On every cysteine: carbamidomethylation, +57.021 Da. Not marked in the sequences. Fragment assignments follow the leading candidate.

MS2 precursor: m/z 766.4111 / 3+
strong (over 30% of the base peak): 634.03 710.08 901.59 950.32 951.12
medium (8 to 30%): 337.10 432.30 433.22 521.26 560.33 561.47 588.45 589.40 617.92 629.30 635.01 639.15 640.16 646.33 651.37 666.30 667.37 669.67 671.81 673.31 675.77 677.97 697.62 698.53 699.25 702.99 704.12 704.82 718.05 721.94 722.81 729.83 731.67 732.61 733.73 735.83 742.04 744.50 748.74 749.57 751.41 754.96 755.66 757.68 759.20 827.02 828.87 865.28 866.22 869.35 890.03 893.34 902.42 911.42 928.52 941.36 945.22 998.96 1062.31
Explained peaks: 950.32 is y17++ | 901.59 is y16++ | 710.08 is y19+++ | 634.03 is y17+++ | 639.15 is y11++ | 432.30 is y4+ | 1062.31 is b20++ | 869.35 is b16++ | 560.33 is y5+ | 673.31 is y6+ | 588.45 is y10++
Rank 1: GLNNPPNAKDTPFEELKGSLR
Estimated probability: 90%
Elemental formula: C100H161N29O33
Monoisotopic mass: 2296.1812 Da
Bond coverage: 9 of 20
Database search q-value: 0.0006
Neutral mass: 2296.211 Da
Order taken from the database: G1-L2, P6-D10, P12-E15, G18-L20

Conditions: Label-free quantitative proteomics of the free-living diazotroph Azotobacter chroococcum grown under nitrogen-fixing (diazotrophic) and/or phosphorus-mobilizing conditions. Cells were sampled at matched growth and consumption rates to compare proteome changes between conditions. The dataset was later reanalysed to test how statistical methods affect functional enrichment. Recorded for this sample: organism: Azotobacter chroococcum; strain: NCIMB 8003; material: cells. enzyme=trypsin. Instrument: Orbitrap Fusion; fragmentation: CID. Expect fragment mass errors of up to 0.5 m/z.